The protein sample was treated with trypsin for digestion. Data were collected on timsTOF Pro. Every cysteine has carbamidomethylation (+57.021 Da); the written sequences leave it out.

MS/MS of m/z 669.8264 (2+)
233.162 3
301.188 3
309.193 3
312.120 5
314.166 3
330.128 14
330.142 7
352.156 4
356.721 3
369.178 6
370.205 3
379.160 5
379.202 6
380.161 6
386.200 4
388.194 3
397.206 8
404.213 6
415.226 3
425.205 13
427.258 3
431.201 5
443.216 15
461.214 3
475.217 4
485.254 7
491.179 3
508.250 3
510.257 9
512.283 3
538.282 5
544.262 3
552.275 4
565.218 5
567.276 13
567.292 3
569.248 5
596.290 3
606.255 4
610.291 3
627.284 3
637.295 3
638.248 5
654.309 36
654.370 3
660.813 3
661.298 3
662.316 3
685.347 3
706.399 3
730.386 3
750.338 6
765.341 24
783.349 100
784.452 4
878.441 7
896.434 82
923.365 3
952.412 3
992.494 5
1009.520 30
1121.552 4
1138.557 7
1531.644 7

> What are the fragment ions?
312.120 is b3-H2O, 330.128 is b3, 379.160 is int(SYQ), 386.200 is y3-H2O, 404.213 is y3, 425.205 is b4-H2O, 443.216 is b4, 538.282 is b5-H2O, 567.276 is y4, 654.309 is y5, 660.813 is prec-H2O++, 765.341 is y6-H2O, 783.349 is y6, 896.434 is y7, 992.494 is y8-NH3, 1009.520 is y8, 1138.557 is y9

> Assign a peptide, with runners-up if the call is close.
EAELLESYQEK (confidence 0.99)

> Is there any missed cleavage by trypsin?
No, none.

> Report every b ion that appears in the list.
b3 and b4.

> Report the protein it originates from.
Prothrombin (f2, A0A8C9Y2Z2, Sander lucioperca), residues 355 to 365.